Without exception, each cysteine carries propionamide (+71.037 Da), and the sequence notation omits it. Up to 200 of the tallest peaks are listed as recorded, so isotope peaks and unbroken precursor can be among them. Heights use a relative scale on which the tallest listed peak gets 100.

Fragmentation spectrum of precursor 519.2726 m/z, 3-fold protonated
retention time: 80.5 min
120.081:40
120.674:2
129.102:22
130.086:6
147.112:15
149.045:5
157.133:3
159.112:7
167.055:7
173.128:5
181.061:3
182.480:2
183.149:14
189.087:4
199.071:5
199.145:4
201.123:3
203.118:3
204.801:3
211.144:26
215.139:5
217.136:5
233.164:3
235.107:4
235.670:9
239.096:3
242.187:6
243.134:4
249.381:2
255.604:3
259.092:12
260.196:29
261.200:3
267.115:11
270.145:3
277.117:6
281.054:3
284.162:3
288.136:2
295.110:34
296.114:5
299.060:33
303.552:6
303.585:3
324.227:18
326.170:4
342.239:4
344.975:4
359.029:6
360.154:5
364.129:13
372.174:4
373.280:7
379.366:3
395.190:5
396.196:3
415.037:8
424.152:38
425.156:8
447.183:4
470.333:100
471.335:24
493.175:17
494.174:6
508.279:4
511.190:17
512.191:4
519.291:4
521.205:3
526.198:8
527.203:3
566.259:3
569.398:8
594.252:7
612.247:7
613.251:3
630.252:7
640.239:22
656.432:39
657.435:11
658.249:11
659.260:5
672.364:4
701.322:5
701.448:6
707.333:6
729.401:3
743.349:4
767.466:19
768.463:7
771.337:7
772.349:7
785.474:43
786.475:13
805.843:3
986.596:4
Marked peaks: 147.11 = y1, 260.20 = y2, 373.28 = y3, 470.33 = y4, 235.67 = y4^2+, 569.40 = y5, 656.43 = y6, 785.47 = y7, 295.11 = b2, 424.15 = b3, 658.25 = b5, 771.34 = b6, 129.10 = y1-18, 130.09 = y1-17, 242.19 = y2-18, 767.47 = y7-18, 360.15 = b3-64, 447.18 = b4-64, 493.18 = b4-18, 594.25 = b5-64, 640.24 = b5-18, 707.33 = b6-64, 267.12 = a2, 183.15 = PL-28 internal, 211.14 = PL internal, 215.14 = IE-28 internal, 235.11 = SF internal, 243.13 = IE internal, 277.12 = FE internal, 284.16 = SVP internal, 324.23 = PLL internal, 120.08 = F immonium, 261.20 = y2 13C, 296.11 = b2 13C, 425.16 = b3 13C, 471.34 = y4 13C, 494.17 = b4-18 13C, 657.44 = y6 13C, 768.46 = y7-18 13C, 786.48 = y7 13C
Candidate: M[+15.9949]FESFIESVPLLK
Certainty: 99%
Precursor mass error: -2.8 ppm | Intensity explained: 69% | Bonds covered: 10 of 12 | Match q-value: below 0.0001 | Protein match: cAMP-dependent protein kinase type II-alpha regulatory subunit (PRKAR2A, P00515) | Position in protein: 248-260 | Protein's organism: Bos taurus | Observed mass: 1554.796 Da | Residues whose order the peaks leave open: M1-F2, S4-F5

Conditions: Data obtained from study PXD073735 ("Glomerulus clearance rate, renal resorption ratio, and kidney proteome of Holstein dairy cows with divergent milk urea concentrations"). Taxon: Bos taurus. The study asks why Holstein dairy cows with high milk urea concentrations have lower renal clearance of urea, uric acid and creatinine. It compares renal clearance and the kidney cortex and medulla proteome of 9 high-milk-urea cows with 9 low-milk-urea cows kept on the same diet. Recorded for this sample: strain: German Holstein; material: kidney cortex and medulla; medium: total mixed ration, 15% crude protein. Digestion: trypsin. Data were collected on Q Exactive HF.